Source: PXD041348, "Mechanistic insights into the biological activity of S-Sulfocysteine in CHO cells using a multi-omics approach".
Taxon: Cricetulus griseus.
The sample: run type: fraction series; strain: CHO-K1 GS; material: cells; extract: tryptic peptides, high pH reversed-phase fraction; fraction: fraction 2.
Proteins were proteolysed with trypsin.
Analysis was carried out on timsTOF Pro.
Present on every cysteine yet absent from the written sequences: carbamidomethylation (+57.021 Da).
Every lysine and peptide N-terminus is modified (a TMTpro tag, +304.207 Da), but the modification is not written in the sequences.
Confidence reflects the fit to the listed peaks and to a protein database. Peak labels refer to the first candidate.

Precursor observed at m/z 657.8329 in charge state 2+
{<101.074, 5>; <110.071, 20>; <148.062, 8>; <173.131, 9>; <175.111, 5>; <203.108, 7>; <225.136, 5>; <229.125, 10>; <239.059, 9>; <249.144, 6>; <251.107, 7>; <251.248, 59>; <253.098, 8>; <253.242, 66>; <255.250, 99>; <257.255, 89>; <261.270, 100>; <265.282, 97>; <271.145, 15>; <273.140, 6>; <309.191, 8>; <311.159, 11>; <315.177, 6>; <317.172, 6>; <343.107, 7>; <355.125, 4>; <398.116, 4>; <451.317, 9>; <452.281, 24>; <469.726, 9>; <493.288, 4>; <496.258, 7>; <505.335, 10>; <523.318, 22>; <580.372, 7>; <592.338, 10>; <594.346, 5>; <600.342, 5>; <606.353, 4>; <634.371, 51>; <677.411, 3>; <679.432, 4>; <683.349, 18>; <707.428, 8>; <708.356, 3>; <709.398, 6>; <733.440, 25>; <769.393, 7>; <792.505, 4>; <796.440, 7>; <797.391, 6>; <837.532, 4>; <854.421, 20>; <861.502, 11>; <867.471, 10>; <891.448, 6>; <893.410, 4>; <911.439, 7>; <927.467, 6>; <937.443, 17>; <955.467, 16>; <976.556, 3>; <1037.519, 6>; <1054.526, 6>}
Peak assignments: 148.062 = y1 | 452.281 = b1 | 523.318 = b2 | 683.349 = b3 | 797.391 = b4 | 854.421 = b5 | 955.467 = b6 | 1054.526 = b7 | 937.443 = b6-18 | 769.393 = a4 | 927.467 = a6
Ranking:
1) FACNGTVIE [fairly confident]
Modifications: only the fixed ones
Formula: C51[13C]7H92N12[15N]2O18S
Calculated monoisotopic mass: 1313.6610 Da
Precursor error: -7.4 ppm
Matched intensity: 14%
Bonds covered: 8 of 8
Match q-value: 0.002
Precursor neutral mass: 1313.651 Da
Termini: one end was not made by the enzyme
Residues the ladder does not order: none